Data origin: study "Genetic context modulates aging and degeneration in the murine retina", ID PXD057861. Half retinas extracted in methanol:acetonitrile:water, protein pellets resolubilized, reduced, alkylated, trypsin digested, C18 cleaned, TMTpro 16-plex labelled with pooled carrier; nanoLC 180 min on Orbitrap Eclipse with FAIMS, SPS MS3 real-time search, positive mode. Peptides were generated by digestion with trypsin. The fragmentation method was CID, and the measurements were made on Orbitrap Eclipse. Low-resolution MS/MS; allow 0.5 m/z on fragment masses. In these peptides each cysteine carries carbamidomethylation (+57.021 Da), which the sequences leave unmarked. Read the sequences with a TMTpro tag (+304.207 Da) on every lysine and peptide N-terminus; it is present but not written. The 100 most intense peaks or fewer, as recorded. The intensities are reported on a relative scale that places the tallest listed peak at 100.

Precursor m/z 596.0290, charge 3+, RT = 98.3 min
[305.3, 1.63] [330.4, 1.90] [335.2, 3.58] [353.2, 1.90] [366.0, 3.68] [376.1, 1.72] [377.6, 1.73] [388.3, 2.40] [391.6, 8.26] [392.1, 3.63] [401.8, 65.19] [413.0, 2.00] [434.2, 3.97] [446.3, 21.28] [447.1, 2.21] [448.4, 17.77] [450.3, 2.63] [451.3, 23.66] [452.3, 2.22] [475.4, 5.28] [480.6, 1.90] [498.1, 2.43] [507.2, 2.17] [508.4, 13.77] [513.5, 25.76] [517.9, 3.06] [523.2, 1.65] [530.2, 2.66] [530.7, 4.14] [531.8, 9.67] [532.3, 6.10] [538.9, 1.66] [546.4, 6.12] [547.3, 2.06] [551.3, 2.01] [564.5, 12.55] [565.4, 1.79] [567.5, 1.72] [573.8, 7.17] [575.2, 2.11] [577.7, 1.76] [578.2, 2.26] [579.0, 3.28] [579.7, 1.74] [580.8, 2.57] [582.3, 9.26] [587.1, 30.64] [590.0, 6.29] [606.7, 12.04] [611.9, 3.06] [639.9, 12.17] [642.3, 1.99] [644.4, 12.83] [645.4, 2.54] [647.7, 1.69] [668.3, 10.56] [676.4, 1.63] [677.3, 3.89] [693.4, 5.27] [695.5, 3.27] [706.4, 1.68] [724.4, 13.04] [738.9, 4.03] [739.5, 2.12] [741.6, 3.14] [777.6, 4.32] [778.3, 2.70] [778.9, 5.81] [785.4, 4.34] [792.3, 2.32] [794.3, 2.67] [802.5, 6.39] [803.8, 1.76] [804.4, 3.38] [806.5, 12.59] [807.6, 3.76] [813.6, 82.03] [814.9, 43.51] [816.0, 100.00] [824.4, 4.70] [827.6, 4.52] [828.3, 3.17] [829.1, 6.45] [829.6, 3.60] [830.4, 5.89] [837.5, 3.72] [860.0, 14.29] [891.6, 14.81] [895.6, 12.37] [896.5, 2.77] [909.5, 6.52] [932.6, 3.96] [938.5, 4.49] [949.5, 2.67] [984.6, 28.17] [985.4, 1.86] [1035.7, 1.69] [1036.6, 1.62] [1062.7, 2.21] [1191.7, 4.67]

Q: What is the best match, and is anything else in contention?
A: RLIDFLESGK
Probability: 99%
Not ruled out: none found

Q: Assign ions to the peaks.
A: 451.3 y1+ +K; 508.4 y2+ +G; 724.4 y4+ +ES; 837.5 y5+ +L; 984.6 y6+ +F; 606.7 y8++ +ID; 802.5 b4+; 401.8 b4++; 949.5 b5+ +F; 475.4 b5++; 1062.7 b6+ +L; 531.8 b6++; 1191.7 b7+ +E; 639.9 b8++ +S; 668.3 b9++ +G; 452.3 y1+ M+1

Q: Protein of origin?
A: Probable ATP-dependent RNA helicase DDX17 (Ddx17, Q501J6), residues 225 to 234.